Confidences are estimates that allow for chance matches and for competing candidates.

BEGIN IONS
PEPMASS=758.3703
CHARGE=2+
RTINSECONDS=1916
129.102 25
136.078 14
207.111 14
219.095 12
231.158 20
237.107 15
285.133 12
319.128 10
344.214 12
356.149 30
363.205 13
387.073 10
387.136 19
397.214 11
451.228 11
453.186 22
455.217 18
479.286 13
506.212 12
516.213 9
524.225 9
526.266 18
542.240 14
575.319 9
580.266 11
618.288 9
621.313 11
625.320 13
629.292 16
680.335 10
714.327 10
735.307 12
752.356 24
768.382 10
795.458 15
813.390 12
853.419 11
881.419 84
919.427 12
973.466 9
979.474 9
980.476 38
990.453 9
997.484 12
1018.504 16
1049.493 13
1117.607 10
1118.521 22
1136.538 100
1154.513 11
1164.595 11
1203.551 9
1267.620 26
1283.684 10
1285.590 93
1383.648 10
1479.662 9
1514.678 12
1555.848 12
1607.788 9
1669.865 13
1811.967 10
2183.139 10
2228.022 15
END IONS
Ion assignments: immonium Y = 136.078, PEE internal = 356.149, b3 = 363.205, PEEV internal = 455.217, b4 = 526.266, PEEVS internal = 542.240, b6-NH3 = 735.307, b6 = 752.356, a7 = 853.419, b7 = 881.419, b8 = 980.476, y9 = 990.453, b9-H2O = 1049.493, b10-H2O = 1136.538, b10 = 1154.513, b11 = 1285.590
Leading candidate: KSFYPEEVSSMVL
Confidence: good, 90%
Elemental formula: C69H106N14O22S; Calculated monoisotopic mass: 1514.7327 Da; Precursor mass error: -4.4 ppm; Source protein: Heat shock cognate 71 kDa protein (HSPA8, P11142); Location: 112-124; Taxon: Homo sapiens; Neutral mass: 1514.726 Da; Order not fixed by the main ion series: K1-F3, P5-E6, V12-L13

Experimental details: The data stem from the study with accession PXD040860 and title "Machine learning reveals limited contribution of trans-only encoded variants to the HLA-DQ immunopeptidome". The material is from Homo sapiens. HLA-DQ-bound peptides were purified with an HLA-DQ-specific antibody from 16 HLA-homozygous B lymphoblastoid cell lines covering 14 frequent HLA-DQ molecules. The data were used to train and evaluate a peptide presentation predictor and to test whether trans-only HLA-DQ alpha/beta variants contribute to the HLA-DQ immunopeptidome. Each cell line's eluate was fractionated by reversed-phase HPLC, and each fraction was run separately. The sample: run type: fraction series; strain: IHW09063; material: HLA-homozygous B lymphoblastoid cells; medium: RPMI with 15% fetal bovine serum and sodium pyruvate; extract: HLA-DQ-bound peptides (SPVL3 antibody affinity eluate); fraction: RP-HPLC fraction 24. Data were acquired on peptides that had not been treated with a protease. Data were collected on TripleTOF 5600.